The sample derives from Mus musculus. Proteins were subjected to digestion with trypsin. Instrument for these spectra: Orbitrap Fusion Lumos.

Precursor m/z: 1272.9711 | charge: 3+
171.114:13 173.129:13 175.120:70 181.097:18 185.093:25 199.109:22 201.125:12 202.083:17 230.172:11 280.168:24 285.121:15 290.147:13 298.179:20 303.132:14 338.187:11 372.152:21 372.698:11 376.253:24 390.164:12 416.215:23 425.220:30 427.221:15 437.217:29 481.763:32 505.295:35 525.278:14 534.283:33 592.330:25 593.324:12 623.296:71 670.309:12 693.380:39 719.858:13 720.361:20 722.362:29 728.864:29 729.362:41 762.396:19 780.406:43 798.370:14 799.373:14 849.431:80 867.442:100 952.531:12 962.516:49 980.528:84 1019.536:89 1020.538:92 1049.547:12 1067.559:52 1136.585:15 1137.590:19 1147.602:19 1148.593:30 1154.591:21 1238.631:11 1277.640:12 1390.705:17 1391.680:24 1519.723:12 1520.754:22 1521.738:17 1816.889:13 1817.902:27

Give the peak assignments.
y1	175.120
y2	290.147
y3	437.217
y4	623.296
y5	722.362
y8	1019.536
y9	1147.602
y12	1519.723
y15	1816.889
b1	376.253
b2	505.295
b3	592.330
b4	693.380
b5	780.406
b6	867.442
b7	980.528
b8	1067.559
b9	1154.591
b5-H2O	762.396
b6-H2O	849.431
b7-H2O	962.516
b8-H2O	1049.547
b9-H2O	1136.585
a7	952.531
int. TP-CO	171.114
int. SI-CO	173.129
int. TP-H2O	181.097
int. PS	185.093
int. TP	199.109
int. SI	201.125
int. NS	202.083
int. PTV-H2O	280.168
int. STN-H2O	285.121
int. PTV	298.179
int. STN	303.132
int. NEQ	372.152
int. SSTN	390.164
int. TNSL	416.215
int. PTVE	427.221
int. PTVENE	670.309
y8 iso1	1020.538
b9-H2O iso1	1137.590
y15 iso1	1817.902

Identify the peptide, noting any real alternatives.
(+304.21)-AESTSSISSTNSLSAATTPTVENEQPSLVWFDR
Match probability: 0.99

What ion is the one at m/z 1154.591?
m/z 1154.591 is assigned as b9, that is, the first 9 residues (AESTSSISS), charge 1+.